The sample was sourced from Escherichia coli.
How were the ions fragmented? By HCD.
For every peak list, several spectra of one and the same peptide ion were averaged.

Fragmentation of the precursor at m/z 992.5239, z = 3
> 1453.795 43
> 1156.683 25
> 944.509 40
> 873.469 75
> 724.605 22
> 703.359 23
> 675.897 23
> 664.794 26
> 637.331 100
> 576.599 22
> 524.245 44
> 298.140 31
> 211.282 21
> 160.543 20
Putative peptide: Q[Gln->pyro-Glu]VGQQLSESGLEGLLPEALVAGIADALEGK [0.60]; else something unlisted [0.40]
Assigned peaks:
703.359  y7
873.469  y9
944.509  y10
1453.795  y15
524.245  b5
637.331  b6
298.140  int(PEA)